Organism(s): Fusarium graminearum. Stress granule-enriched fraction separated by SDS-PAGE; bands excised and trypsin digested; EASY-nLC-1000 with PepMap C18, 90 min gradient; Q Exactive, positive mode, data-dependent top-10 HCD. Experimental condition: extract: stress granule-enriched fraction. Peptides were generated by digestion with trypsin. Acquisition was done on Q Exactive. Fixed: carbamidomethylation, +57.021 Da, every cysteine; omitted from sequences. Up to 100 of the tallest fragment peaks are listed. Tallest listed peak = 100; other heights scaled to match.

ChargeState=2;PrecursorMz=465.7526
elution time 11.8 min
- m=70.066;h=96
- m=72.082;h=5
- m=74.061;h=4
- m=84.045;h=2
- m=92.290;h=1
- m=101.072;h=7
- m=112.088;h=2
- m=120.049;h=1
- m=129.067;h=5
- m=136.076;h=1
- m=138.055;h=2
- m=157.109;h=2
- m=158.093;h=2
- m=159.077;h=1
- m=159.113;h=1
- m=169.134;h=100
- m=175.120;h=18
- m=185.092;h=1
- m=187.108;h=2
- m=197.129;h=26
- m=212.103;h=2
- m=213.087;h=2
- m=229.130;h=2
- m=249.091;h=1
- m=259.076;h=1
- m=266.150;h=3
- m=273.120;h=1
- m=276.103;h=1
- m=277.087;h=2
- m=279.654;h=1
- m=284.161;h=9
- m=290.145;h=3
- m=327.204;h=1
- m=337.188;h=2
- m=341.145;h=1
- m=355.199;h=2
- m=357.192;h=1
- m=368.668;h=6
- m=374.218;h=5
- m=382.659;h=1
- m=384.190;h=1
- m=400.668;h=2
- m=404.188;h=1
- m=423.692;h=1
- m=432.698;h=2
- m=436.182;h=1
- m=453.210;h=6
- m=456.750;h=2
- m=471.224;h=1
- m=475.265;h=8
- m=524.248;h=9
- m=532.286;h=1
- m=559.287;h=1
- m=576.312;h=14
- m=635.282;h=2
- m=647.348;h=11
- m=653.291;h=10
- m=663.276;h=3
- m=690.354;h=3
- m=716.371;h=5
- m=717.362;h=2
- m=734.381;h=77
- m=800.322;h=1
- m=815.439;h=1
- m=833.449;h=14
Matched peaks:
| m/z | ion |
|---|---|
| 175.120 | y1+ +R |
| 374.218 | y4+ +GAA |
| 475.265 | y5+ +T |
| 576.312 | y6+ +T |
| 647.348 | y7+ +A |
| 734.381 | y8+ +S |
| 833.449 | y9+ +V |
| 197.129 | b2+ +PV |
| 284.161 | b3+ +S |
| 355.199 | b4+ +A |
| 157.109 | y1-H2O+ |
| 158.093 | y1-NH3+ |
| 229.130 | y2-NH3+ |
| 357.192 | y4-NH3+ |
| 559.287 | y6-NH3+ |
| 279.654 | y6-H2O++ |
| 716.371 | y8-H2O+ |
| 815.439 | y9-H2O+ |
| 266.150 | b3-H2O+ |
| 337.188 | b4-H2O+ |
| 169.134 | a2+ |
| 327.204 | a4+ |
| 456.750 | precursor-H2O++ |
| 101.072 | int(GA-CO) |
| 129.067 | int(GA) |
| 159.077 | int(SA) |
| 159.113 | int(VS-CO) |
| 187.108 | int(VS) |
| 70.066 | immonium P |
| 72.082 | immonium V |
| 74.061 | immonium T |
| 112.088 | immonium R-NH3 |
Interpretation: PVSATTGAAR 0.99
Theoretical neutral mass: 929.4930 Da | Mass error: -2.6 ppm | Share of listed intensity explained: 85% | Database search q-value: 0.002 | Observed mass: 929.491 Da | Stretches of unproven order: G7-A9